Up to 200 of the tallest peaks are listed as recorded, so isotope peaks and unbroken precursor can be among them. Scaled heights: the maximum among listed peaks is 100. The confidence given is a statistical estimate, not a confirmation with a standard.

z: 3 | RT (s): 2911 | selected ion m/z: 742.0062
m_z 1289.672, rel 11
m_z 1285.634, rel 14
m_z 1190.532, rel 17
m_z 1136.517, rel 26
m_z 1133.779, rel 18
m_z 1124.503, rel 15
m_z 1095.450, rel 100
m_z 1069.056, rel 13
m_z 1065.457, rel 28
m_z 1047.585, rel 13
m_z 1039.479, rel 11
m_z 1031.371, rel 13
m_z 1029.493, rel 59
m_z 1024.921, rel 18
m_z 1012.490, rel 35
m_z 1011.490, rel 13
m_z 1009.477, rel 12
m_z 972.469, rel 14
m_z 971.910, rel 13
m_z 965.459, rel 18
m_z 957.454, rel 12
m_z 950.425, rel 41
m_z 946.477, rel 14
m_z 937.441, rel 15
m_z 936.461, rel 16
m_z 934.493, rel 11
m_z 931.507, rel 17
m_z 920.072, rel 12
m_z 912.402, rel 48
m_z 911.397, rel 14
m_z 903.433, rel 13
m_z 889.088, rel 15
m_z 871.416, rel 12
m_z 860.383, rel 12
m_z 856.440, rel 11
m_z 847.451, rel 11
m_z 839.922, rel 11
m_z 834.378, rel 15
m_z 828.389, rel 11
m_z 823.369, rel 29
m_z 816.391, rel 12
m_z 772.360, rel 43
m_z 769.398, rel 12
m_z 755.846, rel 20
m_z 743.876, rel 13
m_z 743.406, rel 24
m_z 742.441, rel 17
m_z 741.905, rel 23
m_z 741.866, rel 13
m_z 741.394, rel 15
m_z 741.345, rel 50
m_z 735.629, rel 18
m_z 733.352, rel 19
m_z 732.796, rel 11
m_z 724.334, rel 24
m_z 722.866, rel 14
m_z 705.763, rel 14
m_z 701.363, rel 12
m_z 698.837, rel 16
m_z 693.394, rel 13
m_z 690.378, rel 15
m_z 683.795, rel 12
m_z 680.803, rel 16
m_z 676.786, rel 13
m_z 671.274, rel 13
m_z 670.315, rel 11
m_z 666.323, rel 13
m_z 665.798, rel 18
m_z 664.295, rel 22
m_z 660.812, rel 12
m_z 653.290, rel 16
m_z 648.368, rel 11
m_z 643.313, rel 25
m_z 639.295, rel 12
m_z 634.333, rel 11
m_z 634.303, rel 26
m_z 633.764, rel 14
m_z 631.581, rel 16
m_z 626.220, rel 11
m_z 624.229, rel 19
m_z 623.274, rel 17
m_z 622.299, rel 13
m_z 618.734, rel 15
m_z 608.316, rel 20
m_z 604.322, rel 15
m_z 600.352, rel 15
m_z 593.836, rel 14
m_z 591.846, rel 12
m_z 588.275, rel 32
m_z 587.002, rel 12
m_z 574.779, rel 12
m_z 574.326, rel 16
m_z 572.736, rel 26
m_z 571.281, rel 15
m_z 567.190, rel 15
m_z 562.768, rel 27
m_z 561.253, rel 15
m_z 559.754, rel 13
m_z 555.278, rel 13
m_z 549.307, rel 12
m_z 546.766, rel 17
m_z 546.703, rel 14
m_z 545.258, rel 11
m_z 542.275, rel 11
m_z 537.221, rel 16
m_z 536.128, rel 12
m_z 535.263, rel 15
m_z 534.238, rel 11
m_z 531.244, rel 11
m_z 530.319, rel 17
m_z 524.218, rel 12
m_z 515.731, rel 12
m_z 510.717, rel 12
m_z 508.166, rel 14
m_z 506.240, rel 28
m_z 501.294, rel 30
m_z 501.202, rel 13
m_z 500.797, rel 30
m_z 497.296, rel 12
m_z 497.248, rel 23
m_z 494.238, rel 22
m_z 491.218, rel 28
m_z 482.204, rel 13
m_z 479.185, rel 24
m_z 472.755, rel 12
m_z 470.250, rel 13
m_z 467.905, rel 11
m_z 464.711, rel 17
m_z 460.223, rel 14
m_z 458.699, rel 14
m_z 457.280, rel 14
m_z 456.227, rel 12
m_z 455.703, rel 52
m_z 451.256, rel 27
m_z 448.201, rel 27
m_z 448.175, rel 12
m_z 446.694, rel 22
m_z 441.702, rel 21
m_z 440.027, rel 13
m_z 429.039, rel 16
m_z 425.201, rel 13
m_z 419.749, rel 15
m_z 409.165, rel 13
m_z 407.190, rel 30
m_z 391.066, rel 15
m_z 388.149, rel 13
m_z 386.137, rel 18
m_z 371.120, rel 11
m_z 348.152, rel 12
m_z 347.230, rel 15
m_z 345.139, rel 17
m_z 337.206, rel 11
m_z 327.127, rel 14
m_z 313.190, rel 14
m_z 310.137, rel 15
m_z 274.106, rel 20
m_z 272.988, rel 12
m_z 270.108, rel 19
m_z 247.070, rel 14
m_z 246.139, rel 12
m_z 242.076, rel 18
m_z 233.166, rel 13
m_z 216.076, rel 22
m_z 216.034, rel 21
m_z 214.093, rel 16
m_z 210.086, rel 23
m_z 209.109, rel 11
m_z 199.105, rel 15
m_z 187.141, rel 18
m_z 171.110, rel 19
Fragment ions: 542.28 y_4; 643.31 y_5; 772.36 y_6; 871.42 y_7; 972.47 y_8; 1029.49 y_9; 622.30 y_11^2+; 171.11 b_2; 494.24 b_5; 623.27 b_6; 823.37 b_8; 455.70 b_9^2+; 491.22 b_10^2+; 1011.49 y_9-H2O; 506.24 y_9-H2O^2+; 446.69 b_9-H2O^2+; 482.20 b_10-H2O^2+
Candidates:
- GLGHEEAESADVGTVETTMYK: near certain
Molecular formula: C93H146N24O37S
Monoisotopic mass: 2223.0001 Da
Explained intensity: 14%
Bonds covered: 12 of 20
From protein: Interferon gamma inducible protein, isoform CRA_a (Ifi47, A6HDU9)
Position in protein: 108-128
Organism: Rattus norvegicus
Neutral mass: 2222.997 Da
Stretches of unproven order: G1-L2, G3-E5, A7-E8, D11-V12, T18-K21

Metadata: The sample under study is from Rattus norvegicus. Conditions of this sample: strain: Sprague-Dawley; material: liver tissue. Digestion: trypsin. Instrument for these spectra: impact II.